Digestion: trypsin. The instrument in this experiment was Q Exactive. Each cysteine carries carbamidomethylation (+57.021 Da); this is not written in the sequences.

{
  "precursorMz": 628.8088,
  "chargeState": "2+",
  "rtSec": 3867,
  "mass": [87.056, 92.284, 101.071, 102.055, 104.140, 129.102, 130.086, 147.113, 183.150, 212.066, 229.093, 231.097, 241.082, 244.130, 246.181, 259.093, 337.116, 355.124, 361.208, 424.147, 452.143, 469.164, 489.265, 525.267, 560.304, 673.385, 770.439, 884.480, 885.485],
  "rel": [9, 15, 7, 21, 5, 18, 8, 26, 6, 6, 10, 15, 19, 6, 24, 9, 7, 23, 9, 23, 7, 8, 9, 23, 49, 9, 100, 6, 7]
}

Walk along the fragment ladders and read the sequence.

Precursor (2+) at m/z 628.8088: neutral mass 1255.603 Da.

Stepping through the y ions from the C-terminus, beginning from water plus a proton (19.018):
y1 147.113: +128.095 = K
y2 246.181: +99.068 = V
y3 361.208: +115.027 = D
y4 489.265: +128.057 = Q
y5 560.304: +71.039 = A
y6 673.385: +113.081 = L/I
y7 770.439: +97.054 = P
y8 884.480: +114.041 = N
Gap from the last y ion to MH+: 372.13 = a gap (residues unknown)

Result: <372.13>NPLAQDVK, incomplete where a mass is shown. I and L are not distinguished.

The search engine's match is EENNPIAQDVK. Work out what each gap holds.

EEN accounts for the 372.13 gap (calc. 372.128).
The peptide's calculated mass is 1255.604 Da.

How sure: very high
Assigned peaks: 87.056 (immonium N) | 101.071 (immonium Q) | 102.055 (a1) | 129.102 (y1-H2O) | 130.086 (y1-NH3) | 147.113 (y1) | 229.093 (internal-NN) | 231.097 (a2) | 241.082 (b2-H2O) | 246.181 (y2) | 259.093 (b2) | 355.124 (b3-H2O) | 361.208 (y3) | 469.164 (b4-H2O) | 489.265 (y4) | 525.267 (internal-PIAQD) | 560.304 (y5) | 673.385 (y6) | 770.439 (y7) | 884.480 (y8)